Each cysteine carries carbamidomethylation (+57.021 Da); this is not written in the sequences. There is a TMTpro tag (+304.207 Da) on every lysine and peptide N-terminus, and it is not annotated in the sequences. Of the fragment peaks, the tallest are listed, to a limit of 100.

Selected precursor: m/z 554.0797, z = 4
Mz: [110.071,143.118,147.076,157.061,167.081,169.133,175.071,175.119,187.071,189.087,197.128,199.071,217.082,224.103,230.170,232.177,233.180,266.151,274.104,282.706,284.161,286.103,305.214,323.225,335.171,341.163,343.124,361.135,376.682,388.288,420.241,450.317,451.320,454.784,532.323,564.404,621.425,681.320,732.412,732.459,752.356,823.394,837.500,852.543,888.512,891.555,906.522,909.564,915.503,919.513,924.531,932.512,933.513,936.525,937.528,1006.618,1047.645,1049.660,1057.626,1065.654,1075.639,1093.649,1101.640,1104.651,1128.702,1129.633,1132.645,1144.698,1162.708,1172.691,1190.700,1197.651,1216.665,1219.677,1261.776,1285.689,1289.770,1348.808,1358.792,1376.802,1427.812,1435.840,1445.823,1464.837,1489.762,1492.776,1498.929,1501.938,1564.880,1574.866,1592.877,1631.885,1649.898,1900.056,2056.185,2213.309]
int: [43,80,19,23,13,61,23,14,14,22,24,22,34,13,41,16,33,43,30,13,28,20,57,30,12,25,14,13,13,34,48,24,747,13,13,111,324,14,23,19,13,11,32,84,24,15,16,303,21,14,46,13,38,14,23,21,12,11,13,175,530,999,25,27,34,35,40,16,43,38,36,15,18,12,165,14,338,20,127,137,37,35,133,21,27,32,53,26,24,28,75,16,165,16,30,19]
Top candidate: N(+0.98)KGPSPVSSEGIK, 0.99
Monoisotopic mass: 2212.2885 Da
Explained intensity: 81%
Backbone bonds with an ion: 11 of 12
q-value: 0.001
Taxon: Rattus norvegicus
Order not fixed by the main ion series: S9-E10
Fragment ions:
147.076	SS-CO internal
157.061	SS-H2O internal
169.133	PV-CO internal
175.071	SS internal
187.071	EG internal
189.087	SE-CO internal
197.128	PV internal
199.071	SE-H2O internal
217.082	SE internal
266.151	SPV-H2O internal
274.104	SEG internal
282.706	y(2)++
284.161	SPV internal
305.214	tag ion
361.135	SSEG internal
420.241	b(1)
451.320	y(1)
564.404	y(2)
621.425	y(3)
732.459	y(4)-H2O
837.500	y(5)
852.543	b(2)
891.555	b(3)-H2O
906.522	y(6)-H2O
909.564	b(3)
924.531	y(6)
1006.618	b(4)
1065.654	a(5)
1075.639	b(5)-H2O
1093.649	b(5)
1162.708	a(6)
1172.691	b(6)-H2O
1190.700	b(6)
1261.776	a(7)
1289.770	b(7)
1348.808	a(8)
1358.792	b(8)-H2O
1376.802	b(8)
1445.823	b(9)-H2O
1564.880	a(10)
1574.866	b(10)-H2O
1592.877	b(10)
1631.885	b(11)-H2O
1649.898	b(11)

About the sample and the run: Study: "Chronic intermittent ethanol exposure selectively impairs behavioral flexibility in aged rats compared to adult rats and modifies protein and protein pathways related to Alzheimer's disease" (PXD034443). The sample comes from Rattus norvegicus. Sample details: material: hippocampus; time: aged (70 weeks old at start); tmt mix: ethanol gavage and water gavage rats; fraction: 17. The enzyme used for digestion was trypsin. Recorded on Q Exactive HF.